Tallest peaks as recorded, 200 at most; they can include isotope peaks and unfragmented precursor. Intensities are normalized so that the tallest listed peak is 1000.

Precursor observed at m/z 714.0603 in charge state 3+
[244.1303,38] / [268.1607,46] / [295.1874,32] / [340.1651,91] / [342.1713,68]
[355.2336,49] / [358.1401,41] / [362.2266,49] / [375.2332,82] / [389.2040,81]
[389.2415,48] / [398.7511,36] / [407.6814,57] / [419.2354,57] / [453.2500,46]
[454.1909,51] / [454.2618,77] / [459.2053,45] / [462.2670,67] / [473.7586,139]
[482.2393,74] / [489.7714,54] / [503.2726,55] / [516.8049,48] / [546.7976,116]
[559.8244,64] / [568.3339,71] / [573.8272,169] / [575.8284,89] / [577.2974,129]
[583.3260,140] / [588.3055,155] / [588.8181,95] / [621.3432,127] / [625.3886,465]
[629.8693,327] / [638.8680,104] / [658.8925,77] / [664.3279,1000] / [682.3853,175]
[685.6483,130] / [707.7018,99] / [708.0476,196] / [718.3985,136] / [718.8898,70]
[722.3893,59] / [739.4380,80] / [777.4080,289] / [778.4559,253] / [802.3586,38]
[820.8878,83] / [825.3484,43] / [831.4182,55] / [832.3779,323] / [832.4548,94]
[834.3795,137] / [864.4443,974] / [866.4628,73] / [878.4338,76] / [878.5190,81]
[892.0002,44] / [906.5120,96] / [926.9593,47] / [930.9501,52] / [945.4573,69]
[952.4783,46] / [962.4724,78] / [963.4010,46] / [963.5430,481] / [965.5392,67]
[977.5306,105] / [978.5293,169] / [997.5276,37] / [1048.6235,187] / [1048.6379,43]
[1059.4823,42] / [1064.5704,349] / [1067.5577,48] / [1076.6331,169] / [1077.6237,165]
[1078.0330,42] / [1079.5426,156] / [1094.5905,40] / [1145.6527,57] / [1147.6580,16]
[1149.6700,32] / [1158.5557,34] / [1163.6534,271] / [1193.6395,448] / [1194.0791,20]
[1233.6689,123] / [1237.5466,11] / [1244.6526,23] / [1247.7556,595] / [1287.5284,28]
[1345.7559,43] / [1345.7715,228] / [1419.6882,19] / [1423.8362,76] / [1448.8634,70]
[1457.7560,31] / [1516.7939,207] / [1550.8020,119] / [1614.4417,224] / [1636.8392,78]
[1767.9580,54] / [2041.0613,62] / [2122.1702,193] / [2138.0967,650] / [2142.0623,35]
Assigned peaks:
375.23,y3
389.20,y7^2
462.27,y4
473.76,b10-17^2
573.83,b12-17^2
577.30,y5
629.87,b13-18^2
638.87,b13^2
664.33,y6
682.39,b14^2
708.05,precursor-18^3
777.41,y7
778.46,b8
864.44,y8
878.52,a9
906.51,b9
963.54,b10
977.53,y9
1048.62,a11
1064.57,y10
1076.63,b11
1145.65,b12-18
1163.65,b12
1345.76,b14-18
1516.79,y15
Plausible peptides:
1) SALRPVPGQGLSLSISDSSIR | 0.99
Mods: none
Calculated mass: 2139.1648 Da
Error: -2.7 ppm
Intensity explained: 42%
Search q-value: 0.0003
Taxon: Homo sapiens
Observed mass: 2139.159 Da
Peptide ends: one end was not made by the enzyme
Order not fixed by the main ion series: S1-V6, P7-G8, S19-R21

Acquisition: Species of origin: Homo sapiens. enzyme=trypsin. The peptides were measured on timsTOF Pro. Note that fragments of known charge are reported as if singly charged.